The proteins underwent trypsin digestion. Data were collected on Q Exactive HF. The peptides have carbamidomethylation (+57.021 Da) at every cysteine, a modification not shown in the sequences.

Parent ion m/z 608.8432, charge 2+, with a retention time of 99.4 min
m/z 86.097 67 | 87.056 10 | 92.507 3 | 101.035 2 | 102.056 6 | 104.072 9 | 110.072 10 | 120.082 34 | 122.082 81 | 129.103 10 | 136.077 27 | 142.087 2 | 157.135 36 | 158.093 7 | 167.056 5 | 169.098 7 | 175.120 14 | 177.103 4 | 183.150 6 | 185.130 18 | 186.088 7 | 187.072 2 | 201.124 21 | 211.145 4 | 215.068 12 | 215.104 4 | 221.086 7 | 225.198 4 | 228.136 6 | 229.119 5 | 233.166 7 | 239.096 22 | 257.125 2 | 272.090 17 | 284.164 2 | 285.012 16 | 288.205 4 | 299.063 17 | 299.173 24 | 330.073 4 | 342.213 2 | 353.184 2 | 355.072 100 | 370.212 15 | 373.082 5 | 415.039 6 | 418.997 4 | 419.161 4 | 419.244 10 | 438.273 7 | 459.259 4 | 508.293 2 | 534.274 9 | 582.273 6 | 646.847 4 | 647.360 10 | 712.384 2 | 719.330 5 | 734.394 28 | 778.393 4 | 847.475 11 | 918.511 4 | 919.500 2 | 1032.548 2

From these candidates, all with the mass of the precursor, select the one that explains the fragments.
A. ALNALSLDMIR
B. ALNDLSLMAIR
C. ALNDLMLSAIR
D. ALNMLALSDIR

Answer: A (ALNALSLDMIR). Per candidate, the matched b and y ions number 12 for A, 6 for B, 6 for C and 6 for D.

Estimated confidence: very high, 99%
Peak annotations: 86.10 = imm L/I | 87.06 = imm N | 157.14 = a2+ | 158.09 = y1-NH3+ | 175.12 = y1+ | 185.13 = b2+ | 288.21 = y2+ | 299.17 = b3+ | 353.18 = b4-NH3+ | 370.21 = b4+ | 419.24 = y3+ | 534.27 = y4+ | 647.36 = y5+ | 734.39 = y6+ | 847.48 = y7+ | 918.51 = y8+ | 1032.55 = y9+